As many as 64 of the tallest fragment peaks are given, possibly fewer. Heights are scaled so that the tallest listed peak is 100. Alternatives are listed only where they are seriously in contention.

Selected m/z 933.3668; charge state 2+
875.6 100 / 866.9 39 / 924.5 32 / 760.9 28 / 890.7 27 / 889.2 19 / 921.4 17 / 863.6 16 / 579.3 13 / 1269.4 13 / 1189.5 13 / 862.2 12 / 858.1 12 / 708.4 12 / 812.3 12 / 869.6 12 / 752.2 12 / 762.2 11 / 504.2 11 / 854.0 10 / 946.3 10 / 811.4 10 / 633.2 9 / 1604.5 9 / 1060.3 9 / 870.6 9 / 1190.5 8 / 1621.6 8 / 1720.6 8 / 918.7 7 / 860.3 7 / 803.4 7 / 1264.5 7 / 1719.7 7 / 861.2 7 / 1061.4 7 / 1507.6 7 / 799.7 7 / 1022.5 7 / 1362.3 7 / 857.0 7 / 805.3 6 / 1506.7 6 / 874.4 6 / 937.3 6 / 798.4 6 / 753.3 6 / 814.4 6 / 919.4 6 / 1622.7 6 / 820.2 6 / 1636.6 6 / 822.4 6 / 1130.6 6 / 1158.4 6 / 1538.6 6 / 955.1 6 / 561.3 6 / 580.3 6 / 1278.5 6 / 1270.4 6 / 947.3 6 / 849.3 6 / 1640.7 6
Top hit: KTSFDENDS[Phospho]EELEDK
Confidence: 0.99
Other candidates: n/a
Modifications: phosphorylation on S9
Formula: C73H113N18O37P
Theoretical neutral mass: 1864.7252 Da
Mass error: -3.3 ppm
Taxon: Mus musculus
Neutral mass: 1864.719 Da
Order not shown by the fragments: S3-D5, L12-E13, D14-K15
Annotated peaks: 504.2 (y4+); 561.3 (b5-H2O+); 579.3 (b5+); 580.3 (b5+ isotope); 633.2 (y5+); 708.4 (b6+); 762.2 (y6+); 805.3 (b7-NH3+); 811.4 (b14-H3PO4++); 820.2 (y14-H3PO4++); 822.4 (b7+); 869.6 (y14++); 924.5 (parent-H2O++); 937.3 (b8+); 946.3 (y8-H3PO4+); 947.3 (y8-H3PO4+ isotope); 1060.3 (y9-H3PO4+); 1061.4 (y9-H3PO4+ isotope); 1158.4 (y9+); 1189.5 (y10-H3PO4+); 1190.5 (y10-H3PO4+ isotope); 1264.5 (b11-H3PO4+); 1269.4 (y10-H2O+); 1362.3 (b11+); 1506.7 (b13-H3PO4+); 1507.6 (b13-H3PO4+ isotope); 1538.6 (y13-H3PO4+); 1604.5 (b13+); 1621.6 (b14-H3PO4+); 1622.7 (b14-H3PO4+ isotope); 1636.6 (y13+)

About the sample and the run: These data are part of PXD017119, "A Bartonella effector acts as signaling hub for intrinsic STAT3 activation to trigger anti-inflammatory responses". Taxon: Mus musculus. Conditions of this sample: strain: JAWS II; extract: TiO2 phosphopeptide enrichment. Tandem mass spectra were obtained on LTQ Orbitrap Elite. Fragment masses are of low resolution, good to about 0.5 m/z.